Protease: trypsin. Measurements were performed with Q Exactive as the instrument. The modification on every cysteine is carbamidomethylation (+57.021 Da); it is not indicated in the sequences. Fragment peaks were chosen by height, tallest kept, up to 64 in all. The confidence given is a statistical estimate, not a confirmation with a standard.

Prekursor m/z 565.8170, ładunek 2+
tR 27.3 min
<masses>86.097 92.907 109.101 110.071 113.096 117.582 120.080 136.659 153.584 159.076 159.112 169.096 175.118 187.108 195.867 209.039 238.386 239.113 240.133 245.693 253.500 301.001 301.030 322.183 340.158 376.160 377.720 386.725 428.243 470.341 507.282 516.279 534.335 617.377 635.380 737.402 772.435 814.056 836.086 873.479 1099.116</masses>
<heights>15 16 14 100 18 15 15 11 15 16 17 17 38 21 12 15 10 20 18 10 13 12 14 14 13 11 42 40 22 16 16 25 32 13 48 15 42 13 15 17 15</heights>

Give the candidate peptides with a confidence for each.
VSATHTVIFR
Confidence: 99%
Other possibilities: -

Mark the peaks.
175.118 = y1, 322.183 = y2, 534.335 = y4, 635.380 = y5, 772.435 = y6, 386.725 = y6²⁺, 873.479 = y7, 516.279 = y9²⁺, 187.108 = b2, 617.377 = y5-H2O, 377.720 = y6-H2O²⁺, 428.243 = y7-H2O²⁺, 507.282 = y9-H2O²⁺, 169.096 = b2-H2O, 240.133 = b3-H2O, 159.112 = a2, 159.076 = SA internal, 239.113 = TH internal, 340.158 = THT internal, 86.097 = imm. L/I, 110.071 = imm. H, 120.080 = imm. F

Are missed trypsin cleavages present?
No site was missed.

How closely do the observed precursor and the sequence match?
Error in ppm: -4.4 (calculated m/z 565.8195).